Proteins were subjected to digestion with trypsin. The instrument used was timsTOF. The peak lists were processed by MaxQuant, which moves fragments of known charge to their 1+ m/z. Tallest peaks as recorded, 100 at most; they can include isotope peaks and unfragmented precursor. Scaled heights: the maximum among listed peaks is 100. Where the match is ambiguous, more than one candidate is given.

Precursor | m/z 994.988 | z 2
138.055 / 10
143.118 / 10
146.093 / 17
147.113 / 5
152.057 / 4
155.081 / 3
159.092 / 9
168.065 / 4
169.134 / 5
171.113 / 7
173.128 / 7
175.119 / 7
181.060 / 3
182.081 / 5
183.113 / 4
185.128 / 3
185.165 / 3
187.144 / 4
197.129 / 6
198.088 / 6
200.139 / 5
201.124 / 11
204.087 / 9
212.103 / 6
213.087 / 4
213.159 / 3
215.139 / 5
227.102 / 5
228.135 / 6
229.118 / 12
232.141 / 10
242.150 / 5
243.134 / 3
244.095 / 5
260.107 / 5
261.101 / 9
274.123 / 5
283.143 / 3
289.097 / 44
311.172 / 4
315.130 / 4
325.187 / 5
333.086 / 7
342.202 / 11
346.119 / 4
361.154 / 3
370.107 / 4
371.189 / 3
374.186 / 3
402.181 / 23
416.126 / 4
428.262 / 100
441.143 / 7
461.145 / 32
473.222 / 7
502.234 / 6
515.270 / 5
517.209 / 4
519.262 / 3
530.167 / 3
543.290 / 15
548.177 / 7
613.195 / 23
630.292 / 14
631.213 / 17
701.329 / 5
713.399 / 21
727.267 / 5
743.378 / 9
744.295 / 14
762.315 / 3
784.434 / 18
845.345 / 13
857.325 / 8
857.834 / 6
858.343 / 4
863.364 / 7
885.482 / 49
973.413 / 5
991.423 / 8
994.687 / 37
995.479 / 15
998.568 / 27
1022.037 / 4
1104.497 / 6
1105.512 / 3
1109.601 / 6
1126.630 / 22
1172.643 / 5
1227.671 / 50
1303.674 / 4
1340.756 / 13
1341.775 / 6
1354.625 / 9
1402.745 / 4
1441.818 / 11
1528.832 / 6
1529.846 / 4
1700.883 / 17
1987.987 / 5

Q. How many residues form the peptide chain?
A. The peptide has 19 residues.

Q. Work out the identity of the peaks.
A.
y1	175.119
y2	232.141
y4	428.262
y5	543.290
y7	713.399
y8	784.434
y9	885.482
y10	998.568
y11	1126.630
y12	1227.671
y13	1340.756
y14	1441.818
y15	1528.832
y17	1700.883
b2	289.097
b3	346.119
b4	461.145
b5	548.177
b7	762.315
b8	863.364
b9	991.423
b10	1104.497
y11-NH3	1109.601
b5-H2O	530.167
b6-H2O	631.213
b7-H2O	744.295
b8-H2O	845.345
b9-H2O	973.413
a2	261.101
internal-GL-CO	143.118
internal-PV-CO	169.134
internal-GL	171.113
internal-TL-CO	187.144
internal-PV	197.129
internal-LD-CO	201.124
internal-DP	213.087
internal-TL	215.139
internal-LD	229.118
internal-QI	242.150
internal-C[Carbamidomethyl]GD	333.086
y15 isotope	1529.846

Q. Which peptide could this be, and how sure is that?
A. [Carbamidomethyl]-AC[Carbamidomethyl]GDSTLTQITAGLDPVGR
Confidence in the match: good, 85%

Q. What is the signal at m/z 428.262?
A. The ion y4 gives the peak at m/z 428.262; it corresponds to the last 4 residues (PVGR), charge 1+.

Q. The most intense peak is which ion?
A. m/z 428.262 = y4; the last 4 residues (PVGR), charge 1+.

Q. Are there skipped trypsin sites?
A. Zero missed sites.